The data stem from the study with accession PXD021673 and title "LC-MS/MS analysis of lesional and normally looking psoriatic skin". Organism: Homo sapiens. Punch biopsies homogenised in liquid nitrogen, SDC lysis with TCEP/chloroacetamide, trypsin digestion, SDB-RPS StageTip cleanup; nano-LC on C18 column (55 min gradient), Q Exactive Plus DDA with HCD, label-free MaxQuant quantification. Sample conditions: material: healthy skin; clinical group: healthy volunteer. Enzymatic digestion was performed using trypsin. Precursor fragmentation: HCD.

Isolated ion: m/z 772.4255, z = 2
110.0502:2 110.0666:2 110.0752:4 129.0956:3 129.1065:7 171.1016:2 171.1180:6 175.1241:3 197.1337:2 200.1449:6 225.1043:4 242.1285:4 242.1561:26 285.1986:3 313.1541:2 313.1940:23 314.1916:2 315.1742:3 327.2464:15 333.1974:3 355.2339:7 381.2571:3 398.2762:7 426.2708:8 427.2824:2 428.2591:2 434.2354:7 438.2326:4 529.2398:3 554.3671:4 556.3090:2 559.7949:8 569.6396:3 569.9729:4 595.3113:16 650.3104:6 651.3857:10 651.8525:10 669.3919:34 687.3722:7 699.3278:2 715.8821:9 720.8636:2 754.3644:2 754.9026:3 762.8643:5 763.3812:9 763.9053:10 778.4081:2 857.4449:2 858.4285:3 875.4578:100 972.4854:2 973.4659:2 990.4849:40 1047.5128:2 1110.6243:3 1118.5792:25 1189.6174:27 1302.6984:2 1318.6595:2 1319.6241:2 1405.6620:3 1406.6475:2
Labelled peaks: 434.2354 -> y4; 650.3104 -> y6; 778.4081 -> y7; 875.4578 -> y8; 438.2326 -> y8 2+; 990.4849 -> y9; 1118.5792 -> y10; 559.7949 -> y10 2+; 1189.6174 -> y11; 595.3113 -> y11 2+; 1302.6984 -> y12; 651.8525 -> y12 2+; 687.3722 -> y13 2+; 715.8821 -> y14 2+; 355.2339 -> b4; 426.2708 -> b5; 554.3671 -> b6; 669.3919 -> b7; 1110.6243 -> b11; 315.1742 -> y3-H2O; 857.4449 -> y8-H2O; 858.4285 -> y8-NH3; 973.4659 -> y9-NH3; 651.3857 -> b7-H2O; 398.2762 -> a5; 763.9053 -> prec-NH3 2+
Candidates: {"LGAIAKDPKSETGTR": "99%"}
Mods: none | Chemical formula: C65H114N20O23 | Mass error: -0.1 ppm | Explained intensity: 67% | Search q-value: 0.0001 | Taxon: Homo sapiens | Order not fixed by the main ion series: S10-E11, T12-R15